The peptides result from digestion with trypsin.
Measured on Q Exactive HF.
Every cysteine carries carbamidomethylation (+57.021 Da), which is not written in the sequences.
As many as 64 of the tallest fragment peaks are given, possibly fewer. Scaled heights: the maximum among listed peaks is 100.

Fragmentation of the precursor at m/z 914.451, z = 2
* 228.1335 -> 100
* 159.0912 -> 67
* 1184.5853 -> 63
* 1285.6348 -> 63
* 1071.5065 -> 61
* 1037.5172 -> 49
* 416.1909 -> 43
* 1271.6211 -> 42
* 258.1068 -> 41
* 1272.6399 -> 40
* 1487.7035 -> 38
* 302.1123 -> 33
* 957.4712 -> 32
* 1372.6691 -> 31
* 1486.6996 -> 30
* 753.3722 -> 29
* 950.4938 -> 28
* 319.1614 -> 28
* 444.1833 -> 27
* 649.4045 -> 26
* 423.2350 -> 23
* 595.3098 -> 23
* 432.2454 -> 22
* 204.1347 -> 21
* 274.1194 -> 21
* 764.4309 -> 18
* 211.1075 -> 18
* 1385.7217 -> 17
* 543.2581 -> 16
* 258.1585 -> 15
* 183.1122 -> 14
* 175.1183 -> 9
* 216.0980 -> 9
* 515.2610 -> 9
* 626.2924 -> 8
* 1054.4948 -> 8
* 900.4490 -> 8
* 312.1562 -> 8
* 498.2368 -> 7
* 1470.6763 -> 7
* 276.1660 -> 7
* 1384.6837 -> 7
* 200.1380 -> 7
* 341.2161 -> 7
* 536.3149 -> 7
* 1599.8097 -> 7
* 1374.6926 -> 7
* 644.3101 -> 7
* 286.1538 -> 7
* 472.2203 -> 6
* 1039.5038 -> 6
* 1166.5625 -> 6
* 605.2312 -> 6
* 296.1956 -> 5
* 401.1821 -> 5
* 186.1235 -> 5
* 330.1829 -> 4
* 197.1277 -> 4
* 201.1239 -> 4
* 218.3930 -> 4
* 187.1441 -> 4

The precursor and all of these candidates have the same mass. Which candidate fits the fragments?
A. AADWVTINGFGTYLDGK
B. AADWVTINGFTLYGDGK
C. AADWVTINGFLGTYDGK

A
b and y ions with a match: 15 for A, 13 for B and 13 for C.

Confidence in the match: 99%
Peak labels: 159.0912 -> imm. W, 183.1122 -> int(VT-H2O), 186.1235 -> y_2-H2O, 200.1380 -> int(IN-CO), 201.1239 -> int(VT), 204.1347 -> y_2, 228.1335 -> int(IN), 258.1068 -> b_3, 258.1585 -> int(WV-CO), 274.1194 -> int(DW-CO), 286.1538 -> int(WV), 302.1123 -> int(DW), 319.1614 -> y_3, 401.1821 -> int(DWV), 416.1909 -> a_4, 432.2454 -> y_4, 444.1833 -> b_4, 472.2203 -> int(ADWV), 515.2610 -> a_5, 543.2581 -> b_5, 595.3098 -> y_5, 626.2924 -> b_6-H2O, 644.3101 -> b_6, 753.3722 -> y_7, 900.4490 -> y_8, 957.4712 -> y_9, 1054.4948 -> y_10-NH3, 1071.5065 -> y_10, 1166.5625 -> y_11-H2O, 1184.5853 -> y_11, 1285.6348 -> y_12, 1384.6837 -> y_13